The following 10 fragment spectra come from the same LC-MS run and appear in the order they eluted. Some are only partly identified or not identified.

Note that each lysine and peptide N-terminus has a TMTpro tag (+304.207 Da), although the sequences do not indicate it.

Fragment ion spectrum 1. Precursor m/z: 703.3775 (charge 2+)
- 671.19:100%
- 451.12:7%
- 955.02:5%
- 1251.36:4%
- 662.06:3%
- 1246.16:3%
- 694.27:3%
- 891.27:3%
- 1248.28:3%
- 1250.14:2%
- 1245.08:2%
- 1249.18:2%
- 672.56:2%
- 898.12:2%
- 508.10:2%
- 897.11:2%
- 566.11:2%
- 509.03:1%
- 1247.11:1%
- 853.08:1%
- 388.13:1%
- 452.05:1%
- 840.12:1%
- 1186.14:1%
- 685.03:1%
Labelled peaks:
y1 451.12
y2 566.11
prec-H2O++ 694.27
Sequence: M[Oxidation]TGTEDK
Est. probability: 80%

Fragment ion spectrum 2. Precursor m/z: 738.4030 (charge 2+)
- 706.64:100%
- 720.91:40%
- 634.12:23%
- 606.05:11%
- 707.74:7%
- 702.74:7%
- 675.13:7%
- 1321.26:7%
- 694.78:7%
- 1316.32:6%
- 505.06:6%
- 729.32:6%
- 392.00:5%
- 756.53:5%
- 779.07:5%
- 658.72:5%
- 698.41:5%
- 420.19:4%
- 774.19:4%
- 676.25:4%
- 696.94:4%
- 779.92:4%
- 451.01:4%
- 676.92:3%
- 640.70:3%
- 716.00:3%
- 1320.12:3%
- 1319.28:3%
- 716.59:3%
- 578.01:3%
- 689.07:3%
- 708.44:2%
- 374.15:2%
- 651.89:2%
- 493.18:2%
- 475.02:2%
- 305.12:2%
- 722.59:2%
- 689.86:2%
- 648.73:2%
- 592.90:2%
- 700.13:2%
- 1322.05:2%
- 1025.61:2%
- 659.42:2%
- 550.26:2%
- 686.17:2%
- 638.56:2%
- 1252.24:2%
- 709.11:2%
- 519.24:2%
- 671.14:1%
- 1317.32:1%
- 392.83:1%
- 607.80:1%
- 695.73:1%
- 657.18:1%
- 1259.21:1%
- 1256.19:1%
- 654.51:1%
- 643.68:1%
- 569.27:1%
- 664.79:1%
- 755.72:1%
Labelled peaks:
y1 451.01
b1 392.00
b5 779.07
prec-H2O++ 729.32
b1 M+1 392.83
Sequence: SQSGDM[Oxidation]VK
Est. probability: 65%

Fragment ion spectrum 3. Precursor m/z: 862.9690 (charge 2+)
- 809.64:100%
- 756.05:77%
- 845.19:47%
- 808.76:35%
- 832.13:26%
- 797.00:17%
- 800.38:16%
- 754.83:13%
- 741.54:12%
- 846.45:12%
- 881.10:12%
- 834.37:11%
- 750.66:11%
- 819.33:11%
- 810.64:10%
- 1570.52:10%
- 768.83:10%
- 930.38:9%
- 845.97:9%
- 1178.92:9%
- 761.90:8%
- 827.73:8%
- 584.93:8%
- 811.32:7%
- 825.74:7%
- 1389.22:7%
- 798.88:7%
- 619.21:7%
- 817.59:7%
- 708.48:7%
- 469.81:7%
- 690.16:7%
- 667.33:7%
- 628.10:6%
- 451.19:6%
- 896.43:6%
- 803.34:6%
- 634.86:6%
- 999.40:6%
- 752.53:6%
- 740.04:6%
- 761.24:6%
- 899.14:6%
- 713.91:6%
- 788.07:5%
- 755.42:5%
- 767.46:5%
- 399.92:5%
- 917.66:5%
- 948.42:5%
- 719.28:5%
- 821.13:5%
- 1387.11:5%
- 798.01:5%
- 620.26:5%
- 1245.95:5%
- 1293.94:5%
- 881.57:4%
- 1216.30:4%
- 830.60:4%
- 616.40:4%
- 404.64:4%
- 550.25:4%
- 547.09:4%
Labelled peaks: no assignments
Sequence: unassigned

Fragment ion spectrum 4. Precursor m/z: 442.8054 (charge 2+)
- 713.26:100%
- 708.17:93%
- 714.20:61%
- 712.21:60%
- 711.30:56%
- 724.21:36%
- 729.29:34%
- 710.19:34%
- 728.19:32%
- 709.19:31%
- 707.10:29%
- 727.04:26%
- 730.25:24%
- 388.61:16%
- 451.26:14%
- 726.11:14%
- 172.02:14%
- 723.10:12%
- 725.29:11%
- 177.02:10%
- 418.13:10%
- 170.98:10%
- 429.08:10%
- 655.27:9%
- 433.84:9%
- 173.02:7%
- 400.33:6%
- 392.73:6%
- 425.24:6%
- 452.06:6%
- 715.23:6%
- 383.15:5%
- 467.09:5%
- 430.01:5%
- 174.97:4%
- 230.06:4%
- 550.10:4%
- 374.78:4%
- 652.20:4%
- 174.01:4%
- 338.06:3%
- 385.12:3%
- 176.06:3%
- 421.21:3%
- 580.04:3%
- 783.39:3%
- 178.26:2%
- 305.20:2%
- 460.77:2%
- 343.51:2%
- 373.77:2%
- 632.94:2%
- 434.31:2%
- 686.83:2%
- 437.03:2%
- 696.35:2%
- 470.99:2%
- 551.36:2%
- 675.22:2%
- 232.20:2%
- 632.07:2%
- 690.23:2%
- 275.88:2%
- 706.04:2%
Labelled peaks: no assignments
Sequence: no peptide assigned

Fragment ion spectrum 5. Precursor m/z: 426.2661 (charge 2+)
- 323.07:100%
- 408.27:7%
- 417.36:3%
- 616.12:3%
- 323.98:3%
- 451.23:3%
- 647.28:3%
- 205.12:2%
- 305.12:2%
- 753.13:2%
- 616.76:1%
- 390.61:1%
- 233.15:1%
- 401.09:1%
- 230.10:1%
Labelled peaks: no assignments
Sequence: none found

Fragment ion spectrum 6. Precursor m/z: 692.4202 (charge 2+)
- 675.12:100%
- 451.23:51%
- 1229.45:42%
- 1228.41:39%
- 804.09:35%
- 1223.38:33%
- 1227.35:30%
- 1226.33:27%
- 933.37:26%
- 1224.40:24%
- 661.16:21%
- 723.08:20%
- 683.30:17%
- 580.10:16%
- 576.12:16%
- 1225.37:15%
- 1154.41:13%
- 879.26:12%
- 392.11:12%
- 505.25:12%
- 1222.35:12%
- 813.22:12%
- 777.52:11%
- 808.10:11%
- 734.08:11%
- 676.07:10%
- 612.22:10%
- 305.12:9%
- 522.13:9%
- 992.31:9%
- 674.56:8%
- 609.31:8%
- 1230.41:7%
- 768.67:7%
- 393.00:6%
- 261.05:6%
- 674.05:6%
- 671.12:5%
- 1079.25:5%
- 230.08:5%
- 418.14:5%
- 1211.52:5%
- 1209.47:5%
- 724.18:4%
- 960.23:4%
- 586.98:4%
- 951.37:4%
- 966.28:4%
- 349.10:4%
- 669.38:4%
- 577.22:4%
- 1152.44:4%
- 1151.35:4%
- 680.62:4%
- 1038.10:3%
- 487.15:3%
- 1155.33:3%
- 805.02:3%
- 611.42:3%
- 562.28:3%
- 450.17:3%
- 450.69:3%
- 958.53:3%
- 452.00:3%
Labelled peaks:
y1 451.23
y2 580.10
y4 808.10
y5 879.26
y6 992.31
b1 392.11
b2 505.25
b3 576.12
b5 804.09
b6 933.37
y3-H2O 675.12
b2-H2O 487.15
prec-H2O++ 683.30
b3 M+1 577.22
y3-H2O M+1 676.07
b5 M+1 805.02
Sequence: SLADIEK
Est. probability: 55%

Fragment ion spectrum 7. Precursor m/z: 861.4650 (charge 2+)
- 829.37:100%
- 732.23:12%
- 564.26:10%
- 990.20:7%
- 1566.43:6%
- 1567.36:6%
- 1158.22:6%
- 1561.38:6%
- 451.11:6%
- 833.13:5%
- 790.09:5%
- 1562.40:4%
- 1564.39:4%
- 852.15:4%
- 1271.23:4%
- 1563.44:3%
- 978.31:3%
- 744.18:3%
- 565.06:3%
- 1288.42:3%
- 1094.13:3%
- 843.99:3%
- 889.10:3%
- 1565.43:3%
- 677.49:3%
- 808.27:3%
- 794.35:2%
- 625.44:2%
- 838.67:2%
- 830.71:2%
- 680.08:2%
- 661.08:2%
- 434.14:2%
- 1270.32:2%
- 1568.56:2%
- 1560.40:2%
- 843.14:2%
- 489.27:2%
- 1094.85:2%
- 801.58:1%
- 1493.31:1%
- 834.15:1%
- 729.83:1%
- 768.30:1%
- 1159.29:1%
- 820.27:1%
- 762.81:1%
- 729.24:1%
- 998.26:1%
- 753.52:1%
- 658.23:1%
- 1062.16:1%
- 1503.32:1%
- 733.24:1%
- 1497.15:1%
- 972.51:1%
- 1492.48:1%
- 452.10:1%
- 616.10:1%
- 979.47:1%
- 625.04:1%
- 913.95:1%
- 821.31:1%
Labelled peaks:
y1 451.11
y2 564.26
y4 808.27
y6 978.31
b3 744.18
b7 1158.22
b8 1271.23
y3-H2O 661.08
y6 M+1 979.47
b7 M+1 1159.29
Sequence: M[Oxidation]YEGLEDLK
Est. probability: 65%

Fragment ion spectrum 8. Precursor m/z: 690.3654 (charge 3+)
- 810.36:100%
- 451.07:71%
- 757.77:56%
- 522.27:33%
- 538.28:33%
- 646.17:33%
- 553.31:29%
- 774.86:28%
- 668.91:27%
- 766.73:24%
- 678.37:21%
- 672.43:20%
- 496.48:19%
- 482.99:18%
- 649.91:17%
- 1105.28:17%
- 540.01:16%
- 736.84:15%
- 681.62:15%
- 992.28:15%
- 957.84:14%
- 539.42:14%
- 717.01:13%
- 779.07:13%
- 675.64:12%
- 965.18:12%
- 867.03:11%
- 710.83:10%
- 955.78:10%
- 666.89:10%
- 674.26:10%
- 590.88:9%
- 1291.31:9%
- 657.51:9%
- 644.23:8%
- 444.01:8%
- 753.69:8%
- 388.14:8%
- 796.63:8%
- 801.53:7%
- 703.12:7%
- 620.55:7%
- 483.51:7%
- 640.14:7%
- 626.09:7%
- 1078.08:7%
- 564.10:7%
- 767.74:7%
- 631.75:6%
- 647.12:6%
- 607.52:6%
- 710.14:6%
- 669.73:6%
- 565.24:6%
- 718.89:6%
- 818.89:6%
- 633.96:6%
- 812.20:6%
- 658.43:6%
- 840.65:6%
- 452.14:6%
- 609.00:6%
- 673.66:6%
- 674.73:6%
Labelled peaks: no assignments
Sequence: no reliable match

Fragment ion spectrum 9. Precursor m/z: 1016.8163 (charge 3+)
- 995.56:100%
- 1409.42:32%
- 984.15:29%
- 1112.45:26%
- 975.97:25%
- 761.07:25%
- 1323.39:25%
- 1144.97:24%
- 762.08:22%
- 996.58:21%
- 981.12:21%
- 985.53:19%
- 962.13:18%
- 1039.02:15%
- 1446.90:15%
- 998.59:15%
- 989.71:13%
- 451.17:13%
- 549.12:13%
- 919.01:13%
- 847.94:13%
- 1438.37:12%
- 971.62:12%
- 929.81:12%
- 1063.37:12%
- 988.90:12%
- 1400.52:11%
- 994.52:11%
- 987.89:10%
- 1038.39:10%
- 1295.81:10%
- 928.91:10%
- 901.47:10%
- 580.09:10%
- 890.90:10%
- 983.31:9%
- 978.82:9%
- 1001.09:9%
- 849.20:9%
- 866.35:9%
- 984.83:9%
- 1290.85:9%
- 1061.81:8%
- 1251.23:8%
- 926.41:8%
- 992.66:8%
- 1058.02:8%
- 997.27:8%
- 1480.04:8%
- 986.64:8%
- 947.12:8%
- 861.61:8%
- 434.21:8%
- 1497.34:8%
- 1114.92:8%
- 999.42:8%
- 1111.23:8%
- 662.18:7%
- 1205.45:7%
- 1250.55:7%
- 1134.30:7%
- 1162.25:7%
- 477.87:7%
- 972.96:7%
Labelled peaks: no assignments
Sequence: none found

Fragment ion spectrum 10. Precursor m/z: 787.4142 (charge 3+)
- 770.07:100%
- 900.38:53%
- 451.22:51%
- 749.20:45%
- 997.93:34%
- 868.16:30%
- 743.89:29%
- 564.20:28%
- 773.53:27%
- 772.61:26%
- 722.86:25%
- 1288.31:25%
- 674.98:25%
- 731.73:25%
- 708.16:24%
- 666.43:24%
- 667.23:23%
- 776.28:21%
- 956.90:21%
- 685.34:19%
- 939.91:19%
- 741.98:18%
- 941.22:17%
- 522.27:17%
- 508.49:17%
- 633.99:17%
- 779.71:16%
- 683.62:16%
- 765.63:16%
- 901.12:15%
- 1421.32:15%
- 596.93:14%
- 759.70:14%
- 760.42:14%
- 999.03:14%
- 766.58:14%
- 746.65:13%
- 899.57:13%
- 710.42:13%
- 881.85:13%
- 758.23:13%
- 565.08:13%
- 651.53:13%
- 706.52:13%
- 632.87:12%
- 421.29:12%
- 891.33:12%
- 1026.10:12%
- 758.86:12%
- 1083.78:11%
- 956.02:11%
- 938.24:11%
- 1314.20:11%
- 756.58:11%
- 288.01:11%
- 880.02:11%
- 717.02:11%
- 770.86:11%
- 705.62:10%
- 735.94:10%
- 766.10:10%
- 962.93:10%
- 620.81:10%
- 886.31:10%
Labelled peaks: no assignments
Sequence: none found

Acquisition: The specimen is from Bacillus phage SPO1. The study asks which proteins in Bacillus phage SPO1-infected cell lysate bind the bacterial immune signal 3′3′-cGAMP, as part of discovering the anti-CBASS protein Acb4. Lysates were incubated with buffer, 3′3′-cGAMP or 3′3′-cGG, heated across a temperature gradient, and the soluble proteins were compared by TMT-multiplexed proteome integral solubility alteration (PISA) proteomics. Infected lysate plus ligand (200 µM) heated 48–58 °C; soluble fraction reduced, alkylated, precipitated, trypsin/LysC digested, TMTpro 16-plex labelled, pooled, high-pH fractionated (6); Orbitrap Eclipse with FAIMS, 180-min nanoLC, SPS-MS3 quantification. Digestion: trypsin. Instrument: Orbitrap Eclipse; fragmentation: CID. Fragments were measured at unit resolution, so match them within 0.5 m/z.